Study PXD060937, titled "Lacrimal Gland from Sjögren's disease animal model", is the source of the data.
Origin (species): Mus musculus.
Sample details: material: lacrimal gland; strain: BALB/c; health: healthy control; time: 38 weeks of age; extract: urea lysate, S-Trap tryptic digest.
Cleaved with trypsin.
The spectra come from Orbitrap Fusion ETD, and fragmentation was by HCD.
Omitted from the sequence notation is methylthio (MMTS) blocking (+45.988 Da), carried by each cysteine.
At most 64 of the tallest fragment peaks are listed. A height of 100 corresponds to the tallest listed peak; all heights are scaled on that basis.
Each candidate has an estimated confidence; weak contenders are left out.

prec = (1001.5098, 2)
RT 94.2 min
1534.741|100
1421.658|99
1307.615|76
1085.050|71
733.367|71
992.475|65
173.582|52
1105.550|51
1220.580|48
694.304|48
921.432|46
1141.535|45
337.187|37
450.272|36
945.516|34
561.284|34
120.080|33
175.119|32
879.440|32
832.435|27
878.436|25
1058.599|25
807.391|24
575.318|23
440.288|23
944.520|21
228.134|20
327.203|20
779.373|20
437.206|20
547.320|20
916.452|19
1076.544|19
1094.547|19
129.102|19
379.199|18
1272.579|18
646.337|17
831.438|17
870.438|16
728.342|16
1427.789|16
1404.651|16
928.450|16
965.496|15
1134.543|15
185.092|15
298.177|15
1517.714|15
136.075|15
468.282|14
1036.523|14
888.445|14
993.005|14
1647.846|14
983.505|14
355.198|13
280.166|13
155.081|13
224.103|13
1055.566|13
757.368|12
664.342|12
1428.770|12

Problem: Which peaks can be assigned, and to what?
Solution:
mz,ion
175.119,y1 +R
437.206,y3 +CL
694.304,y6 +GAE
807.391,y7 +L
921.432,y8 +N
992.475,y9 +A
1105.550,y10 +L
1220.580,y11 +D
1307.615,y12 +S
1421.658,y13 +N
1534.741,y14 +L
1647.846,y15 +I
916.452,y17²⁺ +PS
355.198,b4
468.282,b5 +I
1404.651,y13-NH3
1517.714,y14-NH3
337.187,b4-H2O
450.272,b5-H2O
327.203,a4
440.288,a5
993.005,precursor-NH3²⁺
155.081,internal-GP
185.092,internal-PS
228.134,internal-LN
280.166,internal-PSI-H2O
298.177,internal-PSI

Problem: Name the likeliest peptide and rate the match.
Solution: IGPSILNSDLANLGAECLR
Confidence in the match: confident, 99%
Runners-up: none

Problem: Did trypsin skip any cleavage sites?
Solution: None present.

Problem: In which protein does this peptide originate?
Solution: Ribulose-phosphate 3-epimerase (Rpe, Q8VEE0), residues 7 to 25.